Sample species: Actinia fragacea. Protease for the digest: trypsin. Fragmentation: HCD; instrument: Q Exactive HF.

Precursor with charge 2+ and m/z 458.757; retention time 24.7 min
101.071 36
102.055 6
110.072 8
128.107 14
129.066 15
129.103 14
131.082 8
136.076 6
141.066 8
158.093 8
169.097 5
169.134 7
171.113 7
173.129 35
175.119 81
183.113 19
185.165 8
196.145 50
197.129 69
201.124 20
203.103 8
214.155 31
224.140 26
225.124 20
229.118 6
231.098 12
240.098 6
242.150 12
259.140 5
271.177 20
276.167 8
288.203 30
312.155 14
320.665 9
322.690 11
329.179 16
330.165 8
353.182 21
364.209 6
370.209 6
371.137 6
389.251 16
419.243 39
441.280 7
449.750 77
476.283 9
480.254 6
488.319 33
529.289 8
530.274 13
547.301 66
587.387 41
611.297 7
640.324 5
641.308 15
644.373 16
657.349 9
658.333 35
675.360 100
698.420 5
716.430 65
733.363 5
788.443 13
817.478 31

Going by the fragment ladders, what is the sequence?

Neutral mass 915.499 Da (precursor m/z 458.757, 2+).

y series, read from the C-terminus, beginning at water plus a proton (19.018):
y1 175.119: +156.101 = R
y2 288.203: +113.084 = L/I
y3 419.243: +131.040 = M
y4 547.301: +128.058 = Q
y5 675.360: +128.059 = Q
y6 788.443: +113.083 = L/I
The last y ion falls 128.06 short of MH+, which corresponds to Q

With a proton (1.007) as the starting point, the b ladder from the N-terminus reads:
b2 242.150: +241.143 = a gap that could be L/I + Q
b3 370.209: +128.059 = Q

It matches QLQQMLR, which is 915.496 Da by calculation. The ladders do not distinguish L from I.

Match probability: 0.99
Matched peaks: y1 at 175.119, y2 at 288.203, y3 at 419.243, y4 at 547.301, y5 at 675.360, y6 at 788.443, b2 at 242.150, b3 at 370.209, y1-NH3 at 158.093, y2-NH3 at 271.177, y4-H2O at 529.289, y4-NH3 at 530.274, y5-NH3 at 658.333, b2-H2O at 224.140, b2-NH3 at 225.124, b3-NH3 at 353.182, b4-H2O at 480.254, b5-H2O at 611.297, a1 at 101.071, a2 at 214.155, parent-H2O++ at 449.750